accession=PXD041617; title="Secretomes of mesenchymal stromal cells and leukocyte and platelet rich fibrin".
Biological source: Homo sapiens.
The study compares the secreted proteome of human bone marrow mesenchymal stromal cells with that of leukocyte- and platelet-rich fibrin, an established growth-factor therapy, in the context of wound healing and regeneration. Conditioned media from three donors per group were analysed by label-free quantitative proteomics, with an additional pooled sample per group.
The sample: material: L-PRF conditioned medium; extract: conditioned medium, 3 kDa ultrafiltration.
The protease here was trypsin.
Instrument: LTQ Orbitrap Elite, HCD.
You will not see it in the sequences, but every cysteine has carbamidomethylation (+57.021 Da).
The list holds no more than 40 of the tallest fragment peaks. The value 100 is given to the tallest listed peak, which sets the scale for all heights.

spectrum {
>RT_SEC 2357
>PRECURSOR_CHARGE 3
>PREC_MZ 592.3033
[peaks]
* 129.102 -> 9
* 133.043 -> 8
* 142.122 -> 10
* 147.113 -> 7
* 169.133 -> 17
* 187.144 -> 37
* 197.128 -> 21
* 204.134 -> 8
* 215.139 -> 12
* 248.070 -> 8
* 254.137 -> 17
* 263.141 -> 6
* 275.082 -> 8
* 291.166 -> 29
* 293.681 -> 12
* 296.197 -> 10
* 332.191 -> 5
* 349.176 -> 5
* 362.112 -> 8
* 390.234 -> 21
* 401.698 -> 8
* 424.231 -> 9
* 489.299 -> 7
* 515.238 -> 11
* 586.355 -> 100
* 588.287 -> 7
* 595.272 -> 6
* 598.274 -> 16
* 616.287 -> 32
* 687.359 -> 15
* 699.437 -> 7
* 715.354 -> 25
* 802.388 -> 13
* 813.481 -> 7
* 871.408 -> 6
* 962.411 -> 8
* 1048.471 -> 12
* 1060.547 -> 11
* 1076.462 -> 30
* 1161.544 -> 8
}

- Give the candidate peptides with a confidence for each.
  1. RTPCTVSCNIPVVSGK (99%)

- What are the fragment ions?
  y1+ 147.113, y2+ 204.134, y3+ 291.166, y4+ 390.234, y5+ 489.299, y6+ 586.355, y6++ 293.681, y7+ 699.437, y8+ 813.481, y10+ 1060.547, b4+ 515.238, b5+ 616.287, b6+ 715.354, b7+ 802.388, b7++ 401.698, b8+ 962.411, b9+ 1076.462, b10++ 595.272, y1-H2O+ 129.102, b5-H2O+ 598.274, b6-H2O++ 349.176, a6+ 687.359, a9+ 1048.471, int. PV-CO 169.133, int. PV 197.128, int. SC 248.070, int. CN 275.082, int. PVV 296.197, int. SCN 362.112, immonium C(cam) 133.043

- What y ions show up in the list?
  y1, y2, y3, y4, y5, y6, y7, y8 and y10.